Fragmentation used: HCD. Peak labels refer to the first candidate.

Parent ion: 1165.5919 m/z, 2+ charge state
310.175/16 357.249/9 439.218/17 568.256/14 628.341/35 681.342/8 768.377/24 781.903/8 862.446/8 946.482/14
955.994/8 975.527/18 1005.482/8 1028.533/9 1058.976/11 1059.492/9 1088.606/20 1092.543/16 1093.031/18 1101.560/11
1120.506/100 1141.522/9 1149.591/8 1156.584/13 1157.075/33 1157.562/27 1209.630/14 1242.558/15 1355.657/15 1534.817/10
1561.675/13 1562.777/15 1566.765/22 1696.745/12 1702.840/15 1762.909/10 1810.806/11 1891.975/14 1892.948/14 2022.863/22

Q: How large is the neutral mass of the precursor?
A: By the relation M = (m/z − 1.00728) × 2, M is 2329.169 Da.

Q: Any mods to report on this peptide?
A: The answer is yes: carbamidomethylation on C11.

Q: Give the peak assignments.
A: b5 = 628.341; precursor-NH3++ = 1157.075; y6 = 768.377; b9 = 1088.606; b8 = 975.527; y18-NH3++ = 1093.031; y3 = 439.218; b18++ = 1092.543; b13 = 1562.777; y14 = 1702.840; y10 = 1242.558; y11 = 1355.657; b16 = 1891.975; y4 = 568.256; b16++ = 946.482; precursor-H2O++ = 1156.584; y18++ = 1101.560; b15 = 1762.909; y9 = 1141.522; b7 = 862.446; y5 = 681.342; b13++ = 781.903

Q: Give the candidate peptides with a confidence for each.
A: KRVEDAYILTC[Carbamidomethyl]NVSLEYEK
Chance of being right: 0.99

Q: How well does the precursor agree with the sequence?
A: Expected m/z 1165.5885; deviation +2.9 ppm.